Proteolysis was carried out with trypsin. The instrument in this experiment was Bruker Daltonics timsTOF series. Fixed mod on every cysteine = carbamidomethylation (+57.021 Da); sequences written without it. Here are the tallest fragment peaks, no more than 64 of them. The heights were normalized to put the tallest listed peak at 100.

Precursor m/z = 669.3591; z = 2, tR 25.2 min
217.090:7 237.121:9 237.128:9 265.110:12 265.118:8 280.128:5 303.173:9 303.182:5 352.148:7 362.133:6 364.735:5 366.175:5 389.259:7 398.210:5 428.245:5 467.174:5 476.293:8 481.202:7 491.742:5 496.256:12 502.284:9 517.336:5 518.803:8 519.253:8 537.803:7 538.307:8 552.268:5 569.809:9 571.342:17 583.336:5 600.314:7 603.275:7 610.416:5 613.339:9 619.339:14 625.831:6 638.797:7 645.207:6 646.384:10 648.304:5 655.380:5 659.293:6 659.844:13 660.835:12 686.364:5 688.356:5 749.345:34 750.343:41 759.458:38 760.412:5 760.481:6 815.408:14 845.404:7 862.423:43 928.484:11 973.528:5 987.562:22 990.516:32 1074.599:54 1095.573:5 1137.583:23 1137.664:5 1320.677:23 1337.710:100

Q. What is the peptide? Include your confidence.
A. SLFKLTETDQR
How sure: confident

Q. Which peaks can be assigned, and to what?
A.
- y2+, 303.173
- y6-H2O++, 366.175
- b4+, 476.293
- y4+, 519.253
- y10++, 625.831
- y5+, 648.304
- p-NH3++, 660.835
- y6+, 749.345
- y7-NH3+, 845.404
- y7+, 862.423
- y8+, 990.516
- y9+, 1137.583

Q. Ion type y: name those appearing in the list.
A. y2, y4, y5, y6, y7, y8, y9 and y10.

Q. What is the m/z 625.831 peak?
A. The m/z 625.831 peak is y10++, meaning the last 10 residues (LFKLTETDQR), charge 2+.

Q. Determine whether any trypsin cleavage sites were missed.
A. The peptide has 1, after K4.

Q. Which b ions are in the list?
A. b4.